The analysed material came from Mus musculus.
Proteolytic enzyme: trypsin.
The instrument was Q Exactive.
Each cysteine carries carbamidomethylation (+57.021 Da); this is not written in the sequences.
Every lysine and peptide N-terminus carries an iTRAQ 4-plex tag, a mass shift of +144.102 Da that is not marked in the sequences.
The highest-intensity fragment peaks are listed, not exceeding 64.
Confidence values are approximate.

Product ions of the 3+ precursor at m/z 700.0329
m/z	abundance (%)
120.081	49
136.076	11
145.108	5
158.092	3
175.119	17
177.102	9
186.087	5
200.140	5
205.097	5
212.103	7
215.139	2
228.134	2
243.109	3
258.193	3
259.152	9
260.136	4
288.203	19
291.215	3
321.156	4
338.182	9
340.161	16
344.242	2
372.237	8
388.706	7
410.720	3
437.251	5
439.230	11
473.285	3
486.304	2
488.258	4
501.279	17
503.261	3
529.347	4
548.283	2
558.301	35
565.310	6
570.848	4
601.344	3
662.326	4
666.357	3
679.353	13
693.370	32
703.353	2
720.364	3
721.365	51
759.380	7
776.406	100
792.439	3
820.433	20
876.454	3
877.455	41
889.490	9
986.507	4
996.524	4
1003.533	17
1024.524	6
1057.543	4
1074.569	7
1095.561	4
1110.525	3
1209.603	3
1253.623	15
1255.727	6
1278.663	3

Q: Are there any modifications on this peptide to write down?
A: No modification to report.

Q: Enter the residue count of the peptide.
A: 17 amino acid residues.

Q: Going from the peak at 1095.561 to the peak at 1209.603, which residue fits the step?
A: The observed gap, 114.042, agrees with the residue mass of asparagine (N), 114.043.

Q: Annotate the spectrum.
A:
  175.119 y(1)
  338.182 y(2)
  437.251 y(3)
  565.310 y(4)
  679.353 y(5)
  776.406 y(6)
  388.706 y(6)++
  889.490 y(7)
  1003.533 y(8)
  1074.569 y(9)
  1278.663 y(11)
  259.152 b(1)
  372.237 b(2)
  501.279 b(3)
  558.301 b(4)
  721.365 b(5)
  820.433 b(6)
  877.455 b(7)
  1024.524 b(8)
  1095.561 b(9)
  1209.603 b(10)
  158.092 y(1)-NH3
  321.156 y(2)-NH3
  548.283 y(4)-NH3
  662.326 y(5)-NH3
  759.380 y(6)-NH3
  986.507 y(8)-NH3
  1057.543 y(9)-NH3
  703.353 b(5)-H2O
  344.242 a(2)
  473.285 a(3)
  693.370 a(5)
  792.439 a(6)
  996.524 a(8)
  177.102 internal GF-CO
  186.087 internal AN
  200.140 internal NL-CO
  205.097 internal GF
  212.103 internal PN
  228.134 internal NL
  243.109 internal NQ
  340.161 internal PNQ
  439.230 internal NLPN
  120.081 imm. F
  136.076 imm. Y
  145.108 cleaved tag

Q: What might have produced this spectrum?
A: NLEGYVGFANLPNQVYR - very high

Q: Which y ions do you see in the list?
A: y1, y2, y3, y4, y5, y6, y7, y8, y9 and y11.